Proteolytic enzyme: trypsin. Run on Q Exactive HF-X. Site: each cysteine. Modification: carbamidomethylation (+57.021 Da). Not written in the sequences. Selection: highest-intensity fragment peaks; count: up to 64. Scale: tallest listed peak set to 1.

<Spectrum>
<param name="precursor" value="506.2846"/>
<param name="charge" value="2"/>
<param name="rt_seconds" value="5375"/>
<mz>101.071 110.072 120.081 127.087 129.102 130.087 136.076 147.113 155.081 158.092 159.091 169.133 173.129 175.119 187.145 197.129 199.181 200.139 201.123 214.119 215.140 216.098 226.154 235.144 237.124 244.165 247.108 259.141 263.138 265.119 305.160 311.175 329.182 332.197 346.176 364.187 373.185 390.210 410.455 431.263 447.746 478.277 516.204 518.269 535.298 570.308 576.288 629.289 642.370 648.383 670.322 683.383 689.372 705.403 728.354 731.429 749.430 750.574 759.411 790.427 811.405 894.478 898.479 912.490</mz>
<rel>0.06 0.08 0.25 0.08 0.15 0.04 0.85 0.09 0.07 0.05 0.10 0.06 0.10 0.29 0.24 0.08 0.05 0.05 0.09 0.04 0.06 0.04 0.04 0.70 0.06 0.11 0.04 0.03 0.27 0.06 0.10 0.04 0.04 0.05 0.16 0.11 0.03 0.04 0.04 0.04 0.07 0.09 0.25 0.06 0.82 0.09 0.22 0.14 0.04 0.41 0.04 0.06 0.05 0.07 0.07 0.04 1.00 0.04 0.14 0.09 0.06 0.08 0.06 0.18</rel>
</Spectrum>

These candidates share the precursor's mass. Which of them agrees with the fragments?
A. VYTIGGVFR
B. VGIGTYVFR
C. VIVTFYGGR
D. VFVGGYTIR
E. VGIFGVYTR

Choice A, VYTIGGVFR.

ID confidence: 99%
Identified fragments:
m/z 175.119: y1
m/z 478.277: y4
m/z 535.298: y5
m/z 648.383: y6
m/z 749.430: y7
m/z 912.490: y8
m/z 263.138: b2
m/z 364.187: b3
m/z 158.092: y1-NH3
m/z 305.160: y2-NH3
m/z 518.269: y5-NH3
m/z 894.478: y8-H2O
m/z 447.746: y8-H2O^2+
m/z 346.176: b3-H2O
m/z 235.144: a2
m/z 187.145: int. TI-CO
m/z 197.129: int. TI-H2O
m/z 214.119: int. GGV
m/z 215.140: int. TI
m/z 237.124: int. YT-CO
m/z 247.108: int. YT-H2O
m/z 265.119: int. YT
m/z 329.182: int. TIGG
m/z 120.081: imm(F)
m/z 136.076: imm(Y)